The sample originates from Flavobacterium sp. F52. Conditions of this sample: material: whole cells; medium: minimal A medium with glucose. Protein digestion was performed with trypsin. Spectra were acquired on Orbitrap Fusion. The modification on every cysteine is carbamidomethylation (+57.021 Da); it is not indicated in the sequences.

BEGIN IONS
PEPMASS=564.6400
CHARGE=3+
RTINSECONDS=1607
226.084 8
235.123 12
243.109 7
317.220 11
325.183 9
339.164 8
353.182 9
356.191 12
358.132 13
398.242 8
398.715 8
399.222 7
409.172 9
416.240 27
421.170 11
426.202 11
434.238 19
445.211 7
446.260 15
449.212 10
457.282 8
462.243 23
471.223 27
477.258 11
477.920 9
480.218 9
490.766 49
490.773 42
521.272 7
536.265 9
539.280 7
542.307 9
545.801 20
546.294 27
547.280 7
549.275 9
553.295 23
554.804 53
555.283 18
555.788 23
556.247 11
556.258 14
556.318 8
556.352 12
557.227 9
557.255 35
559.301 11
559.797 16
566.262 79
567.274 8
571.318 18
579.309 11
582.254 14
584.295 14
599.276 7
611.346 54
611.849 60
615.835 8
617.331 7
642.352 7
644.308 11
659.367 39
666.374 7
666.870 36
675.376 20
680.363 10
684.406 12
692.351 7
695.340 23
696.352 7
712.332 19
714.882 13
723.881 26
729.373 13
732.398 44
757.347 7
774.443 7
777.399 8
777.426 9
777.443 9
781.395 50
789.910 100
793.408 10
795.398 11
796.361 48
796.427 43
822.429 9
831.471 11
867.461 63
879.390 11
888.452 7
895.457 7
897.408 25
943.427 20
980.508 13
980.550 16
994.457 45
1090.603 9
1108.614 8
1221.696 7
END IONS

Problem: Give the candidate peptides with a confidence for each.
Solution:
  LDNQIQIAHNVEIGK | 0.99

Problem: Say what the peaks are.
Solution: y3+ 317.220; y4+ 446.260; y6+ 659.367; y7+ 796.427; y7++ 398.715; y8+ 867.461; y8++ 434.238; y9+ 980.550; y9++ 490.773; y10+ 1108.614; y10++ 554.804; y11+ 1221.696; y11++ 611.346; y12++ 675.376; y13++ 732.398; y14++ 789.910; b4+ 471.223; b5+ 584.295; y6-NH3+ 642.352; y10-H2O+ 1090.603; y10-H2O++ 545.801; y10-NH3++ 546.294; y12-H2O++ 666.374; y12-NH3++ 666.870; y13-NH3++ 723.881; y14-NH3++ 781.395; b5-NH3+ 567.274; b6-NH3+ 695.340; NQ internal 243.109; NQI internal 356.191; DNQ internal 358.132; VEIG internal 399.222; HNVE internal 480.218; y11++ iso1 611.849

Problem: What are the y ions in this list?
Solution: y3, y4, y6, y7, y8, y9, y10, y11, y12, y13 and y14.

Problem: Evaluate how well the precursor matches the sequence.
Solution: Computed m/z 564.6407, giving -1.2 ppm error.

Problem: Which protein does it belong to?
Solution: UDP-3-O-acylglucosamine N-acyltransferase (lpxD, A0AA94F108, Flavobacterium columnare), residues 233 to 247 (not unique: other genes encoding it, 2).

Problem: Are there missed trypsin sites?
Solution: Missed sites: 0.